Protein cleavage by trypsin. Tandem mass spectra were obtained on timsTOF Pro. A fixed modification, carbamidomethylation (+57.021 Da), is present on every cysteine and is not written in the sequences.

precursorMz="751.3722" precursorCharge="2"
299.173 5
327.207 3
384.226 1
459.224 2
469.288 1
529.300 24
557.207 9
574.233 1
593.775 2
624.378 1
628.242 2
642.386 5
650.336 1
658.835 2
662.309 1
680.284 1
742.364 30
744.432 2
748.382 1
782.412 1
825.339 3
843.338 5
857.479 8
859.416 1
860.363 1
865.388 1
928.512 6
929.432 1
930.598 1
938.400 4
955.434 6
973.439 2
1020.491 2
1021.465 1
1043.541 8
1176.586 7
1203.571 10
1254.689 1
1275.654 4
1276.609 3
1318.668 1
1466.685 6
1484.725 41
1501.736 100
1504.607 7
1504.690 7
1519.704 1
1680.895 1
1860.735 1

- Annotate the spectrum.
  y5 (529.300), y6 +L (642.386), y8 +NT (857.479), y9 +A (928.512), y10 +D (1043.541), y11 +C (1203.571), y12++ +L (658.835), b3 +QGL (299.173), b5 +CD (574.233), b8 +ANT (860.363), b9 +L (973.439), y6-H2O (624.378), y11-NH3++ (593.775), b5-NH3 (557.207), b6-NH3 (628.242), b8-NH3 (843.338), b9-H2O (955.434), prec-H2O++ (742.364), prec (1501.736)

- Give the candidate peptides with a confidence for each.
  1. QGLCDANTLPDGIK 99%

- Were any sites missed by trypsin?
  None.

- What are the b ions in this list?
  b3, b5, b8 and b9.